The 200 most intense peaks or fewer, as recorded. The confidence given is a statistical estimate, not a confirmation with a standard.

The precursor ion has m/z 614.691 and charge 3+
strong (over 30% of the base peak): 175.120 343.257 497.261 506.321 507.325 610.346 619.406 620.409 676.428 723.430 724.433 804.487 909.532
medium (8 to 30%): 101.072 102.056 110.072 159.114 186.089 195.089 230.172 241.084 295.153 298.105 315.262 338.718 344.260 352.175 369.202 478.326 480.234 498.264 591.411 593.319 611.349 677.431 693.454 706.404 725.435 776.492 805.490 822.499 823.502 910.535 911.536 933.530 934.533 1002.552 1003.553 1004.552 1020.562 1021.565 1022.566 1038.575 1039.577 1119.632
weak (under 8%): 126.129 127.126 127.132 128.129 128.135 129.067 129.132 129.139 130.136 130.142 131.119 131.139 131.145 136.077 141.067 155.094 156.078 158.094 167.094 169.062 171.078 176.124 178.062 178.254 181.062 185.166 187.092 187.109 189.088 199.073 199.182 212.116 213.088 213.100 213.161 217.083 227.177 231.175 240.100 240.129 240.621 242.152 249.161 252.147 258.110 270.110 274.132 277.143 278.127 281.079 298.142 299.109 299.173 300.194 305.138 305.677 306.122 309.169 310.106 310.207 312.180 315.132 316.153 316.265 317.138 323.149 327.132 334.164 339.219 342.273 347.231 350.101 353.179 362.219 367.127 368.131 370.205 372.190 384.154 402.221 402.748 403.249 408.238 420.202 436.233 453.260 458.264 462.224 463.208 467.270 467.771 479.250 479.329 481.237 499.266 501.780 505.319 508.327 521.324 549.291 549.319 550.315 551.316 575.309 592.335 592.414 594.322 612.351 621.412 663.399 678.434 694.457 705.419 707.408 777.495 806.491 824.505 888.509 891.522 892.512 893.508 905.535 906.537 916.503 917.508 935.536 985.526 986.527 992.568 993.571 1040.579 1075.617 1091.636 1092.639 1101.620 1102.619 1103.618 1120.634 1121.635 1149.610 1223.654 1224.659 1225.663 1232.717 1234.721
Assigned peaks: 101.072 -> Q immonium, 102.056 -> E immonium, 110.072 -> H immonium, 126.129 -> reporter ion, 127.126 -> reporter ion, 127.132 -> reporter ion, 128.129 -> reporter ion, 128.135 -> reporter ion, 129.132 -> reporter ion, 129.139 -> reporter ion, 130.136 -> reporter ion, 130.142 -> reporter ion, 131.139 -> reporter ion, 131.145 -> reporter ion, 136.077 -> Y immonium, 158.094 -> y1-NH3, 159.114 -> int SV-CO, 167.094 -> int GH-CO, 175.120 -> y1, 176.124 -> y1 isotope, 185.166 -> int VI-CO, 186.089 -> int GQ, 187.092 -> int GQ isotope, 187.109 -> int SV, 189.088 -> int ES-CO, 195.089 -> int GH, 199.073 -> int ES-H2O, 199.182 -> int IL-CO, 213.161 -> int VI, 217.083 -> int ES, 227.177 -> int IL, 230.172 -> intact tag, 231.175 -> intact tag isotope, 240.100 -> int QE-H2O, 240.621 -> y4-NH3(2+), 242.152 -> int LQ, 258.110 -> int QE, 295.153 -> y2-NH3, 298.142 -> int ESV-H2O, 299.173 -> int IGQ, 300.194 -> int SVI, 305.677 -> y5(2+), 312.180 -> y2, 315.132 -> int GQE, 315.262 -> a1, 316.153 -> int ESV, 316.265 -> a1 isotope, 323.149 -> int QGH, 343.257 -> b1, 344.260 -> b1 isotope, 352.175 -> y3-NH3, 353.179 -> y3-NH3 isotope, 362.219 -> y6(2+), 369.202 -> y3, 370.205 -> y3 isotope, 436.233 -> int LQGH, 478.326 -> a2, 479.250 -> y4-H2O, 479.329 -> a2 isotope, 480.234 -> y4-NH3, 481.237 -> y4-NH3 isotope, 497.261 -> y4, 498.264 -> y4 isotope, 499.266 -> y4 2nd isotope, 506.321 -> b2, 507.325 -> b2 isotope, 508.327 -> b2 2nd isotope, 575.309 -> y10-NH3(2+), 591.411 -> a3, 592.414 -> a3 isotope, 593.319 -> y5-NH3, 594.322 -> y5-NH3 isotope, 610.346 -> y5, 611.349 -> y5 isotope, 612.351 -> y5 2nd isotope, 619.406 -> b3, 620.409 -> b3 isotope, 621.412 -> b3 2nd isotope, 676.428 -> b4, 677.431 -> b4 isotope, 678.434 -> b4 2nd isotope, 706.404 -> y6-NH3, 707.408 -> y6-NH3 isotope, 723.430 -> y6, 724.433 -> y6 isotope, 725.435 -> y6 2nd isotope, 776.492 -> a5, 777.495 -> a5 isotope, 804.487 -> b5, 805.490 -> b5 isotope, 806.491 -> b5 2nd isotope, 822.499 -> y7, 823.502 -> y7 isotope, 824.505 -> y7 2nd isotope, 891.522 -> y8-H2O, 892.512 -> y8-NH3, 893.508 -> y8-NH3 isotope, 905.535 -> a6, 906.537 -> a6 isotope, 909.532 -> y8, 910.535 -> y8 isotope, 911.536 -> y8 2nd isotope, 916.503 -> b6-NH3, 917.508 -> b6-NH3 isotope, 933.530 -> b6, 934.533 -> b6 isotope, 935.536 -> b6 2nd isotope, 992.568 -> a7, 993.571 -> a7 isotope, 1002.552 -> b7-H2O, 1003.553 -> b7-H2O isotope, 1004.552 -> b7-H2O 2nd isotope, 1020.562 -> b7, 1021.565 -> b7 isotope, 1022.566 -> b7 2nd isotope, 1038.575 -> y9, 1039.577 -> y9 isotope, 1040.579 -> y9 2nd isotope, 1091.636 -> a8, 1092.639 -> a8 isotope, 1101.620 -> b8-H2O, 1102.619 -> b8-H2O isotope, 1103.618 -> b8-H2O 2nd isotope, 1119.632 -> b8, 1120.634 -> b8 isotope, 1121.635 -> b8 2nd isotope, 1149.610 -> y10-NH3, 1223.654 -> y11, 1224.659 -> y11 isotope, 1232.717 -> b9
Peptide call: [+229.1629]-IYIGQESVILQGHR (99%)
Modified residues: a TMT 6/10/11-plex tag on the N-terminus; Share of listed intensity explained: 87%; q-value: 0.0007; Taxon: Desulfitobacterium hafniense; Precursor neutral mass: 1841.051 Da

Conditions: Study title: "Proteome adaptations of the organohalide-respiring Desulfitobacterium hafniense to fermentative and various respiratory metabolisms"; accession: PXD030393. The sample originates from Desulfitobacterium hafniense DCB-2. Cleaved with trypsin. The instrument in this experiment was Orbitrap Fusion Lumos; ions were fragmented by HCD.